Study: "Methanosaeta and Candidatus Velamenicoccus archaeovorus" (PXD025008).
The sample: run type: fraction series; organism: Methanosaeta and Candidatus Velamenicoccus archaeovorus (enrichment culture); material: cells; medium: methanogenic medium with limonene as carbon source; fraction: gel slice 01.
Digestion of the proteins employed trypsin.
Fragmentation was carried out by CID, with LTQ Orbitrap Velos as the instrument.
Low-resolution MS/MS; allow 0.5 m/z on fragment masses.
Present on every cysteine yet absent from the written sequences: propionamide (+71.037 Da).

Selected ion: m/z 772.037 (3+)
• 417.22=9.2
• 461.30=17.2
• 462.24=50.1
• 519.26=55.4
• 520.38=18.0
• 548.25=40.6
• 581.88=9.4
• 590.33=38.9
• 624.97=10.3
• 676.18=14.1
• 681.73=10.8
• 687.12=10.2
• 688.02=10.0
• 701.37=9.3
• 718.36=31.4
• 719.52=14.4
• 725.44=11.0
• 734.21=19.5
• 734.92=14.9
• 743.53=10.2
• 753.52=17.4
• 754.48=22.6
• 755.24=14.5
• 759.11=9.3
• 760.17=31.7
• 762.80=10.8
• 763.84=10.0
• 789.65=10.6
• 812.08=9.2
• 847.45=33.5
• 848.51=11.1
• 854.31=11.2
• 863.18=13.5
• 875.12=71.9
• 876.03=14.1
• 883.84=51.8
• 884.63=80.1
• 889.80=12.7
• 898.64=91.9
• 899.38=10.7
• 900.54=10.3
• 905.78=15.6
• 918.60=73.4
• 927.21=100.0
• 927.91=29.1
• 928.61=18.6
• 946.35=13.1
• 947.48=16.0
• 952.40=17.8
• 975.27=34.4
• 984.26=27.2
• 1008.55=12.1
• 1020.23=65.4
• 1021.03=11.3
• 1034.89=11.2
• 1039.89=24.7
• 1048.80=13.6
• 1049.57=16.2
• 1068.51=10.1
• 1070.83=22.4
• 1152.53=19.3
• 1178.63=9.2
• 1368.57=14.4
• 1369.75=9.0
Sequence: FAELSPGSYTVSEVEQAGWTR
Estimated confidence: very high, 99%
PTMs: none
Formula: C103H152N26O35
Theoretical neutral mass: 2313.0913 Da
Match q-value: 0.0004
Precursor neutral mass: 2313.089 Da
Residues whose order the peaks leave open: F1-A2, P6-Y9, T10-V11, S12-E13
Explained peaks: [(462.24, "y3+"), (519.26, "y4+"), (590.33, "y5+"), (718.36, "y6+"), (847.45, "y7+"), (946.35, "y8+"), (581.88, "y10++"), (681.73, "y12++"), (883.84, "y16++"), (927.91, "y17++"), (984.26, "y18++"), (1048.80, "y19++"), (461.30, "b4+"), (548.25, "b5+"), (952.40, "b9+"), (1152.53, "b11+"), (1368.57, "b13+"), (863.18, "b16++"), (898.64, "b17++"), (1020.23, "b19++"), (1070.83, "b20++"), (701.37, "y6-NH3+"), (754.48, "y13-H2O++"), (725.44, "b14-H2O++"), (520.38, "y4+ 13C"), (719.52, "y6+ 13C"), (848.51, "y7+ 13C"), (1369.75, "b13+ 13C")]